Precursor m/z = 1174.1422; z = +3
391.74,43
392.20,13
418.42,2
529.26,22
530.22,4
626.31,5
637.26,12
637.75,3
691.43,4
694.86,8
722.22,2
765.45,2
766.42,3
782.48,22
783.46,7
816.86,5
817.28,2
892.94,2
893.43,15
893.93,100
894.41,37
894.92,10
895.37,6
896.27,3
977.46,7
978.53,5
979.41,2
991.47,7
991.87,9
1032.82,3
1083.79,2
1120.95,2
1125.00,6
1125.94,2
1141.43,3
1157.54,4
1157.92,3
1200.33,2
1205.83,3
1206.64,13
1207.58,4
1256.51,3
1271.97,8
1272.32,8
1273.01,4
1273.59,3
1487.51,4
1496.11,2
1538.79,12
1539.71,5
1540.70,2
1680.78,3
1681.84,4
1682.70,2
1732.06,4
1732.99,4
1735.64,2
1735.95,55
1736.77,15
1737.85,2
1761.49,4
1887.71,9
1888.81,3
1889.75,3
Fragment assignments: [(391.74, "y6++"), (418.42, "b1"), (529.26, "y4"), (530.22, "y4 isotope"), (637.26, "y10++"), (691.43, "b3"), (694.86, "y11++"), (765.45, "y6-NH3"), (782.48, "y6"), (783.46, "y6 isotope"), (816.86, "y13++"), (977.46, "b6"), (978.53, "b6 isotope"), (991.87, "y16++"), (1157.54, "y19++"), (1206.64, "b8"), (1207.58, "b8 isotope"), (1256.51, "y10-NH3"), (1272.32, "y21++"), (1273.59, "y10"), (1496.11, "b23++"), (1538.79, "b11"), (1539.71, "b11 isotope"), (1887.71, "b14"), (1888.81, "b14 isotope")]
Match: [+304.2071]-LLC[+57.0215]NGDNDC[+57.0215]GDFSDEDDC[+57.0215]ESDPRPPC[+57.0215]R at M+1
Est. probability: 80%
Also possible: [+304.2071]-LLC[+57.0215]N[+0.9840]GDNDC[+57.0215]GDFSDEDDC[+57.0215]ESDPRPPC[+57.0215]R (5%)
Either deamidation, or the instrument picked a heavier isotope.
Protein match: Complement component C9 (C9, F7GRY2)

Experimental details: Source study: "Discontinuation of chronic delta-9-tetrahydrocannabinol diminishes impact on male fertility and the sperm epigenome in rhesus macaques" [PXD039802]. Species: Macaca mulatta. Sample conditions: run type: fraction series; material: seminal fluid; mixed conditions: pre-THC, moderate THC, heavy THC and post-discontinuation samples plus pooled reference. Enzyme used for proteolysis: trypsin. The mass spectrometer used for acquisition was Orbitrap Fusion. The fragment scans are low resolution (about ±0.5 m/z).